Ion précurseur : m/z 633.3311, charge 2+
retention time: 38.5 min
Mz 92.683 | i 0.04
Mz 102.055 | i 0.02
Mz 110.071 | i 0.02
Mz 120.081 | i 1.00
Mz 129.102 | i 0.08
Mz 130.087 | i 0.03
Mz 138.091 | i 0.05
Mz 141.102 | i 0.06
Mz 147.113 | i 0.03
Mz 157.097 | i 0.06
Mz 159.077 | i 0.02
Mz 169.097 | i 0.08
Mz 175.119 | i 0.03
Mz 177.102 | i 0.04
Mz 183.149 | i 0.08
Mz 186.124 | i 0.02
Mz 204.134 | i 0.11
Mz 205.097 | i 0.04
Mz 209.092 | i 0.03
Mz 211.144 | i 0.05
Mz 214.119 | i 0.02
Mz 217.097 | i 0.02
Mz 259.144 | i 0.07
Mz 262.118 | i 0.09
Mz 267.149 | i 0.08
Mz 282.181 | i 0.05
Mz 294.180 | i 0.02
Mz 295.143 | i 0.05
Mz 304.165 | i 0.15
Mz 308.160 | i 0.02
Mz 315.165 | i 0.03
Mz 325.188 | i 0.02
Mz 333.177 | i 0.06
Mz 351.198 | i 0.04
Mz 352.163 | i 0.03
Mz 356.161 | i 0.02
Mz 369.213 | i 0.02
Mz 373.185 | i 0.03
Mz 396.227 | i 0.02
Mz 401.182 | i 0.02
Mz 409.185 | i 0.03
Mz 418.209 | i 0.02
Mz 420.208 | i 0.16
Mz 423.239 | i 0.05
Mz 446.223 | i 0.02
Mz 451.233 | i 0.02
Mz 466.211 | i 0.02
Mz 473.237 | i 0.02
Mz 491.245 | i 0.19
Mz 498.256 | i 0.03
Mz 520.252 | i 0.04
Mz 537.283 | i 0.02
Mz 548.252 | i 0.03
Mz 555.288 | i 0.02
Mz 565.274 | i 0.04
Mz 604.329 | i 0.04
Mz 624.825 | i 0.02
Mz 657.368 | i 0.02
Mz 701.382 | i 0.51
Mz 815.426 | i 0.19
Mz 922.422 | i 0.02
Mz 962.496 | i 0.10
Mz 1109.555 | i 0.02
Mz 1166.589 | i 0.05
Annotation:
  147.11 y1+
  333.18 y2+
  420.21 y3+
  491.25 y4+
  604.33 y5+
  701.38 y6+
  351.20 y6++
  815.43 y7+
  962.50 y8+
  1109.56 y9+
  555.29 y9++
  1166.59 y10+
  157.10 b2+
  304.17 b3+
  451.23 b4+
  565.27 b5+
  130.09 y1-NH3+
  315.17 y2-H2O+
  473.24 y4-H2O+
  548.25 b5-NH3+
  129.10 a2+
  423.24 a4+
  537.28 a5+
  159.08 internal-AS
  177.10 internal-GF-CO
  183.15 internal-PI-CO
  205.10 internal-GF
  211.14 internal-PI
  262.12 internal-FN
  267.15 internal-FF-CO
  282.18 internal-PIA
  295.14 internal-FF
  325.19 internal-NPI
  352.16 internal-GFF
  369.21 internal-PIAS
  396.23 internal-NPIA
  409.19 internal-FFN
  466.21 internal-GFFN
  120.08 imm F
Peptide call: VGFFNPIASE[Carbamidomethyl]K
How sure: 75%
Other contenders: none
Neutral mass: 1264.648 Da

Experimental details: Sample details: method: data-dependent acquisition. Protein digestion was performed with trypsin. For these spectra the fragmentation method was HCD.